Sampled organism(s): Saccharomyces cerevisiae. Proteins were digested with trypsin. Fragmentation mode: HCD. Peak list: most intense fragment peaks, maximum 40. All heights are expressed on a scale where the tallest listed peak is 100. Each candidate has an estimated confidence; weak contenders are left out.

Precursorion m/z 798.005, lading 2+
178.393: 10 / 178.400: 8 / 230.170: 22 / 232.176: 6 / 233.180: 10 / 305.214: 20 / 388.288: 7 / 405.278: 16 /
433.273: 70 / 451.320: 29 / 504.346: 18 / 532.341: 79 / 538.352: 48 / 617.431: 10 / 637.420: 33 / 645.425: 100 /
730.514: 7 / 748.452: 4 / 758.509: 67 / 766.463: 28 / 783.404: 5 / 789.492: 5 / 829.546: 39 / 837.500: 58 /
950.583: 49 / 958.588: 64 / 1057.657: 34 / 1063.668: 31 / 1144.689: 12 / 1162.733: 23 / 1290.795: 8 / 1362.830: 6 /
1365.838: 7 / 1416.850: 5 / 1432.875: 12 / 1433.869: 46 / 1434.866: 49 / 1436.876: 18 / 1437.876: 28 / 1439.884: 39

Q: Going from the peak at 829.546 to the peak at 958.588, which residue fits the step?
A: The spacing of 129.042 matches glutamate (E), whose residue mass is 129.043.

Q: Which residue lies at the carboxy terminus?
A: Lysine, symbol K.

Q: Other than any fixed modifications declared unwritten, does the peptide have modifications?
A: Yes, this peptide has a TMTpro tag on the N-terminus and a TMTpro tag on K9.

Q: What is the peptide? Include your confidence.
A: (+304.21)-QVIIAEVSK(+304.21)
Est. probability: 0.99

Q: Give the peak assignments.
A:
  305.214 tag ion
  405.278 a1
  433.273 b1
  451.320 y1
  504.346 a2
  532.341 b2
  538.352 y2
  617.431 a3
  637.420 y3
  645.425 b3
  730.514 a4
  748.452 y4-18
  758.509 b4
  766.463 y4
  789.492 precursor-17(2+)
  829.546 b5
  837.500 y5
  950.583 y6
  958.588 b6
  1057.657 b7
  1063.668 y7
  1144.689 b8
  1162.733 y8

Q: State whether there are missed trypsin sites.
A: Zero.

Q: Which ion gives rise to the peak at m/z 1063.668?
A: Ion: y7. m/z: 1063.668. Corresponds to the last 7 residues (IIAEVSK), charge 1+.